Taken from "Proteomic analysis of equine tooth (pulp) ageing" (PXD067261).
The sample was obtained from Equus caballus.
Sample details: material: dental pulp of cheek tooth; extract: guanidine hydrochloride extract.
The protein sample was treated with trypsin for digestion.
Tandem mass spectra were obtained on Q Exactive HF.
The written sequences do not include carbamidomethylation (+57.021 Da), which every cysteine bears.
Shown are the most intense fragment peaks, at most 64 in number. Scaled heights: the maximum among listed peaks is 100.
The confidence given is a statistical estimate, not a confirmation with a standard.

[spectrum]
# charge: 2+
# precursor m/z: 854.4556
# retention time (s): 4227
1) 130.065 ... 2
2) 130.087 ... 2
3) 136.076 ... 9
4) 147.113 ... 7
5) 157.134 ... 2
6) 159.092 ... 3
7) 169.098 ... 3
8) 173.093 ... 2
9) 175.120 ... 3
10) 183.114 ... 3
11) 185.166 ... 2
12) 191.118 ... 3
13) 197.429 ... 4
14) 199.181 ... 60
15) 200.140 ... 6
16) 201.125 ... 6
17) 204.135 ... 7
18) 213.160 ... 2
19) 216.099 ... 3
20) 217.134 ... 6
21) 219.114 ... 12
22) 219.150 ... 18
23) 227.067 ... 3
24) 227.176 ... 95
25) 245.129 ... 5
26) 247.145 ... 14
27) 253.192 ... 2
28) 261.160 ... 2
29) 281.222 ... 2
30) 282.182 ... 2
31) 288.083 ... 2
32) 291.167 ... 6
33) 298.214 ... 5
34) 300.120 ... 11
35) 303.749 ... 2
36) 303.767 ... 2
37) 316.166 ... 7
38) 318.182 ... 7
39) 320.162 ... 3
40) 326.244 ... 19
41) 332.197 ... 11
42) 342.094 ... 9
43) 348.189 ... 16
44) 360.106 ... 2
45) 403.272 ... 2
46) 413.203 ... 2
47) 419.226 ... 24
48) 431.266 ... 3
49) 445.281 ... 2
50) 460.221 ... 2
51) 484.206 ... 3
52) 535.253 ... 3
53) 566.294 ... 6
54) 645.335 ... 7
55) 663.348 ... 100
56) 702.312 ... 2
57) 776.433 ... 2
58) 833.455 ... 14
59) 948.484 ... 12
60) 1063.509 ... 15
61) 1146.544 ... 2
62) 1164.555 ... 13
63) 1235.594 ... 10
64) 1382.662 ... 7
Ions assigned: y1+ at 147.113 | y2+ at 204.135 | y3+ at 291.167 | y4+ at 348.189 | y5+ at 419.226 | y6+ at 566.294 | y7+ at 663.348 | y8+ at 776.433 | y9+ at 833.455 | y10+ at 948.484 | y11+ at 1063.509 | y12+ at 1164.555 | y13+ at 1235.594 | y14+ at 1382.662 | b2+ at 227.176 | b3+ at 326.244 | y1-NH3+ at 130.087 | y7-H2O+ at 645.335 | y12-H2O+ at 1146.544 | a2+ at 199.181 | internal AT at 173.093 | internal LV-CO at 185.166 | internal FA-CO at 191.118 | internal LV at 213.160 | internal AGS at 216.099 | internal PF-CO at 217.134 | internal FA at 219.114 | internal VF-CO at 219.150 | internal PF at 245.129 | internal VF at 247.145 | internal DN(+0.98)G at 288.083 | internal PFA at 316.166 | internal VFA at 318.182 | internal FAT at 320.162 | internal LVFA at 431.266 | internal PFAGS at 460.221
Candidate: LLVFATDN(+0.98)GLPFAGSGK 99%
Mods: deamidation on N8; Chemical formula: C79H122N18O24; Monoisotopic mass: 1706.8879 Da; Precursor mass error: +5.1 ppm; Share of listed intensity explained: 82%; Cleavages seen: 15 of 16; Taxon: Equus caballus; Neutral mass: 1706.897 Da; Order taken from the database: none